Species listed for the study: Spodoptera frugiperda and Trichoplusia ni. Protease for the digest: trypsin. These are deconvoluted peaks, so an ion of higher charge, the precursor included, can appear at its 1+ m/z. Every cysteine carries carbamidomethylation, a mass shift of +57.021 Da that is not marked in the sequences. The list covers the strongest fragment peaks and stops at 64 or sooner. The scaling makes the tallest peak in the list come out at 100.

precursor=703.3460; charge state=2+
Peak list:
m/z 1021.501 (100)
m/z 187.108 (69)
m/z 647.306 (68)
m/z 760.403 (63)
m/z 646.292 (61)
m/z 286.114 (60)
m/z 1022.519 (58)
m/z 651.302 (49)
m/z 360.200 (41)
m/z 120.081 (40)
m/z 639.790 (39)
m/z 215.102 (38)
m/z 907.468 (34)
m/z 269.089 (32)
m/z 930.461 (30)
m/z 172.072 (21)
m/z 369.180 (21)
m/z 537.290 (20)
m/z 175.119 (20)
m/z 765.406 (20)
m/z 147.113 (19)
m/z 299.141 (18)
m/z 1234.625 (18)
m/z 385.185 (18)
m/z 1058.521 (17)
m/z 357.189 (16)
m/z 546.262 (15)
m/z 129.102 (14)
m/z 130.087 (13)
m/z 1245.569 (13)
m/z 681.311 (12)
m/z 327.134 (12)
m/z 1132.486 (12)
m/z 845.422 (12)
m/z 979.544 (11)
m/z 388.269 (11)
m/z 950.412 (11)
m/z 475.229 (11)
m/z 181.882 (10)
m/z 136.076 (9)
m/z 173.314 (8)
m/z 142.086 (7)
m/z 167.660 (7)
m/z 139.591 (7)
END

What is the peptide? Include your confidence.
[Carbamyl]-QNVNFLTADGQR
ID confidence: fairly confident
Not ruled out: none

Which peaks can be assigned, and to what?
175.119,y1
360.200,y3
475.229,y4
546.262,y5
647.306,y6
760.403,y7
907.468,y8
1021.501,y9
1234.625,y11
172.072,b1
286.114,b2
385.185,b3
646.292,b5
269.089,b2-NH3
357.189,a3
120.081,Imm-F

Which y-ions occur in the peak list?
y1, y3, y4, y5, y6, y7, y8, y9 and y11.

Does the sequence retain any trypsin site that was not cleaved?
None.